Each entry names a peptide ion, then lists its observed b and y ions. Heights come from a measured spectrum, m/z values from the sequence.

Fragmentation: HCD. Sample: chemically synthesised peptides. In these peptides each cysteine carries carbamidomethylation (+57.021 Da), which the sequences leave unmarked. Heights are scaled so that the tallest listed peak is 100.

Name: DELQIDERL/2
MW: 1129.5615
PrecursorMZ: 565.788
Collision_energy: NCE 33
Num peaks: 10
132.1019 1 y_1
245.0768 100 b_2
288.2030 12 y_2
358.1609 15 b_3
417.2456 77 y_3
486.2195 5 b_4
532.2725 56 y_4
645.3566 75 y_5
773.4152 73 y_6
886.4993 35 y_7

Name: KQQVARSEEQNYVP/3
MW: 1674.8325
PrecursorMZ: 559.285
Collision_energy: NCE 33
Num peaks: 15
116.0706 78 y_1
215.1390 4 y_2
257.1608 2 b_2
385.2194 2 b_3
464.2540 3 b_8++
484.2878 2 b_4
528.7753 13 b_9++
592.8046 30 b_10++
649.8260 100 b_11++
731.3577 30 b_12++
780.8919 5 b_13++
927.5007 1 b_8
1056.5432 3 b_9
1184.6018 2 b_10
1298.6448 2 b_11

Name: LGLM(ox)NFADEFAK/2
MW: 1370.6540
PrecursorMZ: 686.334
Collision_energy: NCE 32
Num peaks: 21
147.1128 29 y_1
171.1128 26 b_2
218.1499 36 y_2
284.1969 38 b_3
365.2183 35 y_3
431.2323 23 b_4
494.2609 37 y_4
544.7395 27 y_9++
601.2816 12 y_10++
609.2878 37 y_5
629.7922 3 y_11++
680.3250 100 y_6
692.3436 4 b_6
763.3807 2 b_7
827.3934 49 y_7
878.4077 5 b_8
941.4363 87 y_8
1007.4503 6 b_9
1088.4717 35 y_9
1201.5558 3 y_10
1258.5773 16 y_11

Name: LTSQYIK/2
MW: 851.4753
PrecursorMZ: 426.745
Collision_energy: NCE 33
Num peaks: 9
147.1128 49 y_1
215.1390 22 b_2
260.1969 40 y_2
423.2602 50 y_3
430.2296 2 b_4
551.3188 12 y_4
593.2930 6 b_5
638.3508 100 y_5
739.3985 94 y_6

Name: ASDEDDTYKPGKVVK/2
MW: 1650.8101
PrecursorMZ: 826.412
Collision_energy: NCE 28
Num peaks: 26
147.1128 20 y_1
159.0764 9 b_2
246.1812 28 y_2
274.1034 17 b_3
345.2496 18 y_3
403.1460 13 b_4
518.1729 11 b_5
567.8295 13 y_10++
625.3430 12 y_11++
627.4188 100 y_6
633.1998 16 b_6
689.8643 34 y_12++
703.8253 16 b_13++
734.2475 16 b_7
747.3777 27 y_13++
753.3596 30 b_14++
755.5138 30 y_7
897.3109 15 b_8
918.5771 17 y_8
1019.6248 20 y_9
1134.6517 19 y_10
1249.6787 22 y_11
1307.5750 17 b_12
1378.7213 10 y_12
1406.6434 17 b_13
1505.7118 14 b_14

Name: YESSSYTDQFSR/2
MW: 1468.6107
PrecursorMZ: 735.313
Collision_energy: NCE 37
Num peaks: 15
175.1190 21 y_1
262.1510 13 y_2
293.1132 64 b_2
380.1452 12 b_3
409.2194 15 y_3
467.1772 3 b_4
537.2780 86 y_4
554.2093 1 b_5
652.3049 26 y_5
753.3526 52 y_6
916.4159 39 y_7
1003.4479 40 y_8
1090.4800 34 y_9
1177.5120 100 y_10
1306.5546 12 y_11

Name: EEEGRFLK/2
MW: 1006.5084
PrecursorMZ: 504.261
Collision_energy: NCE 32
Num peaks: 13
147.1128 63 y_1
259.0925 20 b_2
260.1969 12 y_2
310.6976 11 y_5++
375.2189 15 y_6++
407.2653 8 y_3
439.7402 19 y_7++
601.2576 11 b_5
620.3879 55 y_5
748.3260 20 b_6
749.4304 100 y_6
861.4101 37 b_7
878.4730 23 y_7

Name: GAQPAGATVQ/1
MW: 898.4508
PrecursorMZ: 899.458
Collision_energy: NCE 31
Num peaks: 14
129.0659 6 b_2
147.0764 17 y_1
246.1448 11 y_2
257.1244 23 b_3
347.1925 6 y_3
354.1772 19 b_4
425.2143 24 b_5
475.2511 10 y_5
482.2358 12 b_6
553.2729 27 b_7
643.3409 100 y_7
654.3206 22 b_8
753.3890 20 b_9
771.3995 7 y_8

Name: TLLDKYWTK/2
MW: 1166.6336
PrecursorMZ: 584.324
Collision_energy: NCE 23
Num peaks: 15
147.1128 29 y_1
215.1390 58 b_2
248.1605 21 y_2
328.2231 10 b_3
443.2500 7 b_4
477.2582 57 y_7++
533.8002 22 y_8++
571.3450 10 b_5
597.3031 10 y_4
725.3981 18 y_5
734.4083 7 b_6
840.4250 40 y_6
920.4876 17 b_7
953.5091 100 y_7
1021.5353 20 b_8

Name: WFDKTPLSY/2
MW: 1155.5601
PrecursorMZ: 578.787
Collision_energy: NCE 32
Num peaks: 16
182.0812 94 y_1
269.1132 100 y_2
334.1550 9 b_2
382.1973 3 y_3
388.1923 7 b_6++
449.1819 5 b_3
479.2500 63 y_4
577.2769 6 b_4
580.2977 11 y_5
678.3246 13 b_5
708.3926 5 y_6
775.3774 2 b_6
823.4196 21 y_7
888.4614 7 b_7
970.4880 14 y_8
975.4935 3 b_8

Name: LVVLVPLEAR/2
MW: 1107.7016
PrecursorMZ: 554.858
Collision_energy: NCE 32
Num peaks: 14
175.1190 3 y_1
213.1598 69 b_2
246.1561 9 y_2
293.1714 8 y_5++
312.2282 43 b_3
342.7056 3 y_6++
425.3122 16 b_4
488.2827 1 y_4
524.3807 2 b_5
585.3355 100 y_5
684.4039 35 y_6
797.4880 41 y_7
896.5564 51 y_8
995.6248 2 y_9

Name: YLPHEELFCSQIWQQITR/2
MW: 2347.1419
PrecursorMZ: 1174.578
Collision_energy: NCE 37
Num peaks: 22
175.1190 20 y_1
276.1666 12 y_2
277.1547 11 b_2
389.2507 13 y_3
511.2664 5 b_4
517.3093 18 y_4
640.3090 5 b_5
645.3679 29 y_5
769.3515 12 b_6
831.4471 48 y_6
944.5312 27 y_7
987.9781 15 y_15++
1036.5045 19 y_16++
1036.9985 5 b_16++
1072.5898 21 y_8
1159.6218 48 y_9
1319.6525 88 y_10
1466.7209 100 y_11
1579.8049 58 y_12
1708.8475 45 y_13
1837.8901 47 y_14
1974.9491 6 y_15

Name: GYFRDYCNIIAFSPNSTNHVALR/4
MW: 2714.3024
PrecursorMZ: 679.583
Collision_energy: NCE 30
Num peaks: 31
175.1190 10 y_1
221.0921 2 b_2
288.2030 3 y_2
359.2401 11 y_3
370.2001 2 y_10+++
449.2487 3 y_8++
458.3085 6 y_4
481.6949 4 b_7++
506.2701 8 y_9++
524.2616 3 b_4
538.7164 14 b_8++
554.7965 100 y_10++
595.2584 17 b_9++
595.3674 5 y_5
598.3126 54 y_11++
639.2885 3 b_5
671.8467 34 y_12++
707.3653 50 y_13++
709.4104 7 y_6
763.9073 36 y_14++
802.3519 6 b_6
810.4581 7 y_7
897.4901 11 y_8
962.3825 9 b_7
1011.5330 6 y_9
1076.4254 42 b_8
1108.5858 26 y_10
1189.5095 23 b_9
1195.6178 7 y_11
1302.5936 3 b_10
1342.6863 2 y_12